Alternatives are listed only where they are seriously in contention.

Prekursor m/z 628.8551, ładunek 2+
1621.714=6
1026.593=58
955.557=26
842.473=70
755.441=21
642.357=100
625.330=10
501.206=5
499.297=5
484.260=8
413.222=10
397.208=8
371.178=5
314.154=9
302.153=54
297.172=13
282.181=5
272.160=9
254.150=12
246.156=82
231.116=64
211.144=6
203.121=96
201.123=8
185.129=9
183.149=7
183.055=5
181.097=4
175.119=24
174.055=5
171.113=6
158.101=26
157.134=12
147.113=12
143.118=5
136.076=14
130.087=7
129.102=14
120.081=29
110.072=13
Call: MVALSLPLADAR
Posterior probability: 99%
Modified residues: none; Molecular formula: C55H97N15O16S; Intensity explained: 80%; Backbone bonds with an ion: 7 of 11; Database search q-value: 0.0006; Measured neutral mass: 1255.696 Da; Order taken from the database: M1-V2, P7-D10
Ion assignments: 175.119 [y(1) +R], 246.156 [y(2) +A], 642.357 [y(6)], 755.441 [y(7) +L], 842.473 [y(8) +S], 955.557 [y(9) +L], 1026.593 [y(10) +A], 231.116 [b(2) +MV], 302.153 [b(3) +A], 625.330 [y(6)-NH3], 413.222 [y(8)-NH3 2+], 484.260 [b(5)-H2O], 203.121 [a(2)], 143.118 [int(VA-CO)], 157.134 [int(AL-CO)], 171.113 [int(VA)], 183.149 [int(LP-CO)], 185.129 [int(AL)], 201.123 [int(LS)], 211.144 [int(LP)], 254.150 [int(ALS-H2O)], 272.160 [int(ALS)], 282.181 [int(PLA)], 397.208 [int(PLAD)]

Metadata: The study's record names Spodoptera frugiperda and Trichoplusia ni. Recorded for this sample: strain: Sf21; material: cells; extract: tryptic peptides, high pH reversed-phase prefractionated; method: MaxQuant Andromeda peak list, HCD FTMS. The digestion used trypsin. Fragment peaks have been charge-reduced to 1+ wherever their charge could be determined.